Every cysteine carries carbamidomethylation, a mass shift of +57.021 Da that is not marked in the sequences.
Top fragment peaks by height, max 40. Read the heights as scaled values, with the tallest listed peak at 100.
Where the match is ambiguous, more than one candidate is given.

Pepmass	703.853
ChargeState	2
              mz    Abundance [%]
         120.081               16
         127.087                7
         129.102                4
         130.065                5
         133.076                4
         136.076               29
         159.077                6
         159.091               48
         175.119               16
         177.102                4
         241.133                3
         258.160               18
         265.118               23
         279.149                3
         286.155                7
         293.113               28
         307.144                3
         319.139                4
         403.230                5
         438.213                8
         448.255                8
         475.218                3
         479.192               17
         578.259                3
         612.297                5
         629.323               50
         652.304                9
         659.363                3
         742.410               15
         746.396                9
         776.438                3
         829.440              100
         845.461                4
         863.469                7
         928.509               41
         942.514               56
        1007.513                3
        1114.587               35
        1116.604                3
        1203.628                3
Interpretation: YEWVSLPELDR
Chance of being right: 0.99
Modifications: none | Elemental formula: C65H95N15O20 | Calculated monoisotopic mass: 1405.6878 Da | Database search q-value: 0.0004
Peak identities:
- Y immonium, 136.08
- W immonium, 159.09
- y1, 175.12
- int(WV-28), 258.16
- a2, 265.12
- int(WV), 286.16
- b2, 293.11
- y3, 403.23
- b3, 479.19
- b4, 578.26
- y5-17, 612.30
- y5, 629.32
- y6, 742.41
- y7, 829.44
- y8, 928.51
- y9, 1114.59

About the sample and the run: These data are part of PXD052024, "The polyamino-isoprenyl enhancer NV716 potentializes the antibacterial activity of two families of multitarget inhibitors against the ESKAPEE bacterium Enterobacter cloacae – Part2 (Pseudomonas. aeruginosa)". This sample is of Pseudomonas aeruginosa BWHPSA046 origin. Sample conditions: strain: PAO1; material: total cell lysate; extract: streptavidin enrichment of desthiobiotin-clicked proteins. Digestion protease: trypsin. Tandem mass spectra were obtained on Q Exactive Plus. The software merged each recognised isotope cluster into one peak at charge 1.